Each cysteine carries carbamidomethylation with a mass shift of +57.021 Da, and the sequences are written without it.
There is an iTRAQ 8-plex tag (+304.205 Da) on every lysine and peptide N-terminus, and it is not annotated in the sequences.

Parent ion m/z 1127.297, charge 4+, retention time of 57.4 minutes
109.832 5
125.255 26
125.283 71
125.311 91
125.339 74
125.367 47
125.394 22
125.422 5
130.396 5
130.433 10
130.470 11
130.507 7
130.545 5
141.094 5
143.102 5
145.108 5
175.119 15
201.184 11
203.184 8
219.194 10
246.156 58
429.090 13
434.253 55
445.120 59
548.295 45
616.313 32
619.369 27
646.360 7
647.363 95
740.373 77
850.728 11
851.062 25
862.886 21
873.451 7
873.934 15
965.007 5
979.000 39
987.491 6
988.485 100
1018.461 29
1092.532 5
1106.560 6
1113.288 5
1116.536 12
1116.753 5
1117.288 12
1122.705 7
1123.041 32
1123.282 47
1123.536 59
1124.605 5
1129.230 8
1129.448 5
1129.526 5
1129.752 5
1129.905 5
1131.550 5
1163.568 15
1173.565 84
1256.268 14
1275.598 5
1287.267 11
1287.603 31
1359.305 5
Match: ENVPEDSRPPTGYPLPPQIFNESQYRGDYDAFFEAR - probable
Modifications: only the fixed ones | Formula: C196[13C]7H293N52[15N]O64 | Intensity explained: 61% | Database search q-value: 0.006 | Neutral mass: 4505.159 Da | Stretches of unproven order: P4-E5, S7-R8, P9-Y13, P14-L15, P16-E22, S23-D28, Y29-D30, A31-E34
Fragment matches: 175.119 y1, 246.156 y2, 740.373 y6, 1018.461 y8, 862.886 y14²⁺, 1275.598 y21²⁺, 850.728 y21³⁺, 1092.532 y28³⁺, 1173.565 y30³⁺, 1287.267 y33³⁺, 434.253 b1, 548.295 b2, 647.363 b3, 873.451 b5, 988.485 b6, 616.313 b8²⁺, 873.934 b13²⁺, 979.000 b15²⁺, 1163.568 b28³⁺, 1256.268 b30³⁺, 619.369 a3, 1123.041 p-NH3⁴⁺, 851.062 y21³⁺ isotope, 1123.282 p-NH3⁴⁺ isotope, 1123.536 p-NH3⁴⁺ 2nd isotope, 1287.603 y33³⁺ isotope

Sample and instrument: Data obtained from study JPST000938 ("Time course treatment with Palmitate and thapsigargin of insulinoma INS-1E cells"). Taxon: Rattus rattus. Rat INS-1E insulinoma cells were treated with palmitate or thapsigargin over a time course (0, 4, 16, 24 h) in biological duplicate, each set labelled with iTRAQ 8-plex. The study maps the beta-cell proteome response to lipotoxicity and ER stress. Recorded for this sample: material: INS-1E insulinoma cells; strain: INS-1E. Peptides were generated by digestion with trypsin. For these measurements the instrument was LTQ Orbitrap Velos and fragmentation was done by HCD.